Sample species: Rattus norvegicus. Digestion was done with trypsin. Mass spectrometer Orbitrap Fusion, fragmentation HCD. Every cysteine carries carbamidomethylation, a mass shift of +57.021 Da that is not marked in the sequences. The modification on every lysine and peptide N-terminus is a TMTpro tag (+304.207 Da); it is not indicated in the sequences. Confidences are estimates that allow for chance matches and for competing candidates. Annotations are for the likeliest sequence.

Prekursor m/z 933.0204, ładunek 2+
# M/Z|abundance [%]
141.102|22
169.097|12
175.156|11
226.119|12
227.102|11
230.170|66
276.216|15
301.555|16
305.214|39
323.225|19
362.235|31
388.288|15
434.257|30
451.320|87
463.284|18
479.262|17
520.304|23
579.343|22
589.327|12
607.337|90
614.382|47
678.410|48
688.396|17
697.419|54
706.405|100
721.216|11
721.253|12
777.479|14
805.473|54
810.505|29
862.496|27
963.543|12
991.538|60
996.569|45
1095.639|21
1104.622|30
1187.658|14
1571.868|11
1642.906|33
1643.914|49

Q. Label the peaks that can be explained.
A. {"305.214": "tag ion", "362.235": "b1", "451.320": "y1", "463.284": "b2", "520.304": "b3", "579.343": "a4", "589.327": "b4-H2O", "607.337": "b4", "614.382": "y2", "678.410": "a5", "688.396": "b5-H2O", "697.419": "y3-CH4SO", "706.405": "b5", "777.479": "a6", "805.473": "b6", "810.505": "y4-CH4SO", "862.496": "b7", "963.543": "a8", "991.538": "b8", "996.569": "y6-CH4SO", "1095.639": "y7-CH4SO", "1104.622": "b9", "1187.658": "b10-CH4SO"}

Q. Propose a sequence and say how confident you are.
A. GTGSVVGELM(ox)YK
How sure: confident, 99%